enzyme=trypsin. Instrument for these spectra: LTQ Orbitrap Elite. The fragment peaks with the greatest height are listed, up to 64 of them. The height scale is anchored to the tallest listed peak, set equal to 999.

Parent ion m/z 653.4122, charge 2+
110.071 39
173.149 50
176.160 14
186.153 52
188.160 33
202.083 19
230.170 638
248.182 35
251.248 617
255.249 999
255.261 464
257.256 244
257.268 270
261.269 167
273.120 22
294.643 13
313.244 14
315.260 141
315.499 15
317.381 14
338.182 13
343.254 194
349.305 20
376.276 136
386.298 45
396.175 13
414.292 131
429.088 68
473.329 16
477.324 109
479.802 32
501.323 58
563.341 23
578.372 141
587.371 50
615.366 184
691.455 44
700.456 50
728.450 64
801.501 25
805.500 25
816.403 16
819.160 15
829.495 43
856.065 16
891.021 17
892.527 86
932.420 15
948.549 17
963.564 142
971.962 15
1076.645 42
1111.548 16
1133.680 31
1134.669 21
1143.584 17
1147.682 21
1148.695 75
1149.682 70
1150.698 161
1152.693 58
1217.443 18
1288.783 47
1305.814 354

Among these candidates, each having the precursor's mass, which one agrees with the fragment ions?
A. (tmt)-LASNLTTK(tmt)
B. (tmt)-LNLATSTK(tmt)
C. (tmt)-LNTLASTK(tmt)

Option A, (tmt)-LASNLTTK(tmt). How many b and y ions match? 13 for A, 5 for B and 5 for C.

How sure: 99%
Explained peaks:
mz,ion
230.170,tag ion
273.120,int(ASN)
315.260,a1+
343.254,b1+
376.276,y1+
386.298,a2+
414.292,b2+
473.329,a3+
477.324,y2+
501.323,b3+
578.372,y3+
587.371,a4+
615.366,b4+
691.455,y4+
700.456,a5+
728.450,b5+
801.501,a6+
805.500,y5+
829.495,b6+
892.527,y6+
963.564,y7+
1305.814,prec+